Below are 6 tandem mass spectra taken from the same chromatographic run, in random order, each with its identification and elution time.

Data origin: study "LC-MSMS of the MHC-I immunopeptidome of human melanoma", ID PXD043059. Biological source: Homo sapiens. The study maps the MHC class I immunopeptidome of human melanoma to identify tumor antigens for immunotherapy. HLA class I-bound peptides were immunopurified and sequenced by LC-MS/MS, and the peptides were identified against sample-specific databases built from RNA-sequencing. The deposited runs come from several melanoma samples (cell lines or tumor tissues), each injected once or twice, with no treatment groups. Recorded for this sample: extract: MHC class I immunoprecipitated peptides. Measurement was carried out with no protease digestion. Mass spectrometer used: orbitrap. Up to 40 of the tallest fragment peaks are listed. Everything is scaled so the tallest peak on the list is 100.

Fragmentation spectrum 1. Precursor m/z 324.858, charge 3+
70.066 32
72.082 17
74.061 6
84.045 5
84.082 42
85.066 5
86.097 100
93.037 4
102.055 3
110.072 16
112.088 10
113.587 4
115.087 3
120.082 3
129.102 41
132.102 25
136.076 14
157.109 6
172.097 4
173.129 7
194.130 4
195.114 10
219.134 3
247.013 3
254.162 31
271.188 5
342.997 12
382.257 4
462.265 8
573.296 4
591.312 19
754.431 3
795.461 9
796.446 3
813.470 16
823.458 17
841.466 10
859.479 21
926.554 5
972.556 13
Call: RPKERSSL
Conf.: 0.99
Peak annotations: 70.07 [Imm-P]; 84.05 [Imm-E-H2O]; 84.08 [Imm-K-NH3]; 86.10 [Imm-L/I]; 102.06 [Imm-E]; 112.09 [Imm-R-NH3]; 132.10 [y1+]; 219.13 [y2+]; 254.16 [b2+]; 382.26 [b3+]; 462.27 [y4+]; 573.30 [y5-H2O+]; 591.31 [y5+]; 754.43 [b6+]; 813.47 [a7+]; 823.46 [b7-H2O+]; 841.47 [b7+]; 972.56 [precursor+]
Elution time: 13.3 minutes

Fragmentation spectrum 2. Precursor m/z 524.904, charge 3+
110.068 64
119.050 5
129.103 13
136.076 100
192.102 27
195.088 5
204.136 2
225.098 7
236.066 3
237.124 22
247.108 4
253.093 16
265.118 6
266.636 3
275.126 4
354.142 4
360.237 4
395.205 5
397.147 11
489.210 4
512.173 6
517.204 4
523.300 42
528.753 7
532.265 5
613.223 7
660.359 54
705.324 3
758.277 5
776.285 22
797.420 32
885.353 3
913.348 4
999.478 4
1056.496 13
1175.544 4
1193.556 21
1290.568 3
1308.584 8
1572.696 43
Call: YTDHGSDHHYRGK
Conf.: 0.99
Peak annotations: 129.10 [y1-H2O+]; 136.08 [Imm-Y]; 195.09 [int. HG]; 204.14 [y2+]; 225.10 [int. DH-CO]; 237.12 [a2+]; 247.11 [b2-H2O+]; 253.09 [int. DH]; 265.12 [b2+]; 275.13 [int. HH]; 354.14 [int. TDH]; 360.24 [y3+]; 397.15 [int. DHGS]; 489.21 [a4+]; 517.20 [b4+]; 523.30 [y4+]; 528.75 [y9++]; 660.36 [y5+]; 705.32 [y12++]; 758.28 [b7-H2O+]; 776.29 [b7+]; 797.42 [y6+]; 885.35 [a8+]; 913.35 [b8+]; 999.48 [y8+]; 1056.50 [y9+]; 1175.54 [y10-H2O+]; 1193.56 [y10+]; 1290.57 [y11-H2O+]; 1308.58 [y11+]; 1572.70 [precursor+]
Elution time: 11.6 minutes

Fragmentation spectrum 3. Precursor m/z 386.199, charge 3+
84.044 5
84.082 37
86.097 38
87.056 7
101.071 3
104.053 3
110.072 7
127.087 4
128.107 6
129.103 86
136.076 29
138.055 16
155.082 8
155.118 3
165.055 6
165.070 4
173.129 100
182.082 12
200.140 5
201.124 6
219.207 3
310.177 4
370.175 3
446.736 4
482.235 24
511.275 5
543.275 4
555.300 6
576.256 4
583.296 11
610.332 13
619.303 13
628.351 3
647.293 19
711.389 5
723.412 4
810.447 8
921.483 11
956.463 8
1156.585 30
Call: AM(ox)QSLKSRGY
Conf.: 0.99
Peak annotations: 84.04 [Imm-Q-NH3]; 84.08 [Imm-K-NH3]; 86.10 [Imm-L/I]; 101.07 [Imm-Q]; 104.05 [Imm-M]; 136.08 [Imm-Y]; 155.08 [b2-CH4SO+]; 182.08 [y1+]; 370.18 [b4-CH4SO+]; 482.24 [y4+]; 511.28 [y9-CH4SO++]; 543.28 [y9++]; 610.33 [y5+]; 723.41 [y6+]; 810.45 [y7+]; 921.48 [y8-NH3+]; 1156.59 [precursor+]
Elution time: 25.0 minutes

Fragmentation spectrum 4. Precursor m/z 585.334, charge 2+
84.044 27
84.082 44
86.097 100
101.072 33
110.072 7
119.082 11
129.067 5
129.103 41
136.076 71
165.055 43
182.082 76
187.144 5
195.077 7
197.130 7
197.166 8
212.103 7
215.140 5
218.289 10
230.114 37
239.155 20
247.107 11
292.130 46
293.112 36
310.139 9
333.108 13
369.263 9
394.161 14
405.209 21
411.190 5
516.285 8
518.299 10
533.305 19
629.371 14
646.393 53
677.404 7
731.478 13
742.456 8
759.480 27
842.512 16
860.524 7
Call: KLYQLLTQY
Conf.: 0.98
Peak annotations: 84.04 [Imm-Q-NH3]; 84.08 [Imm-K-NH3]; 86.10 [Imm-L/I]; 101.07 [Imm-Q]; 136.08 [Imm-Y]; 182.08 [y1+]; 187.14 [int. LT-CO]; 197.13 [int. LT-H2O]; 212.10 [int. TQ-H2O]; 215.14 [int. LT]; 230.11 [int. TQ]; 292.13 [y2-H2O+]; 293.11 [y2-NH3+]; 310.14 [y2+]; 394.16 [y3-NH3+]; 411.19 [y3+]; 516.29 [b4-NH3+]; 518.30 [int. LYQL]; 533.31 [b4+]; 629.37 [b5-NH3+]; 646.39 [b5+]; 731.48 [a6+]; 742.46 [b6-NH3+]; 759.48 [b6+]; 842.51 [b7-H2O+]; 860.52 [b7+]
Elution time: 78.4 minutes

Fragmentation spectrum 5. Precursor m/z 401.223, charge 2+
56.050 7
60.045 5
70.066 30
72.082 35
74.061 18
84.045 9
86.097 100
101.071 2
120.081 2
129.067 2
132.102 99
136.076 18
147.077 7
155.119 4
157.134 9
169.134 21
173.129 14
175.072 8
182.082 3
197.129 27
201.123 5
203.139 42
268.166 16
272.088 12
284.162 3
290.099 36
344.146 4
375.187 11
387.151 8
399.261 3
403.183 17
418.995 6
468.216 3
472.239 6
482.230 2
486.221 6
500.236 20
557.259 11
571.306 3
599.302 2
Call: SSDLPVAL
Conf.: 0.98
Peak annotations: 60.05 [a1+]; 70.07 [Imm-P]; 72.08 [Imm-V]; 86.10 [Imm-L/I]; 132.10 [y1+]; 147.08 [a2+]; 169.13 [int. PV-CO]; 175.07 [b2+]; 197.13 [int. PV]; 203.14 [y2+]; 268.17 [int. PVA]; 272.09 [b3-H2O+]; 290.10 [b3+]; 375.19 [a4+]; 399.26 [y4+]; 403.18 [b4+]; 472.24 [a5+]; 482.23 [b5-H2O+]; 500.24 [b5+]; 571.31 [a6+]; 599.30 [b6+]
Elution time: 83.3 minutes

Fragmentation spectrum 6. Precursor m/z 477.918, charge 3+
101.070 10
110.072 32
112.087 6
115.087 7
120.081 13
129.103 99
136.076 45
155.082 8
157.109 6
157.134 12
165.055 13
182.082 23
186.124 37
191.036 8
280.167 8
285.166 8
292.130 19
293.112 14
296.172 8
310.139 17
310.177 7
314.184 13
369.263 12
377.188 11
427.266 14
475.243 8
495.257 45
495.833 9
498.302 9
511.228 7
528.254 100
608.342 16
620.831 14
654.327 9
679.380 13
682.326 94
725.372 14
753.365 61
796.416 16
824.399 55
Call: RQQDPGAALGKQY
Conf.: 0.99
Peak annotations: 101.07 [Imm-Q]; 112.09 [Imm-R-NH3]; 136.08 [Imm-Y]; 155.08 [int. PG]; 182.08 [y1+]; 186.12 [int. GK]; 285.17 [b2+]; 292.13 [y2-H2O+]; 293.11 [y2-NH3+]; 310.14 [y2+]; 314.18 [int. GKQ]; 377.19 [b7++]; 427.27 [int. LGKQ]; 495.26 [y4+]; 511.23 [b4-NH3+]; 528.25 [b4+]; 608.34 [y5+]; 679.38 [y6+]; 682.33 [b6+]; 725.37 [a7+]; 753.37 [b7+]; 824.40 [b8+]
Elution time: 40.3 minutes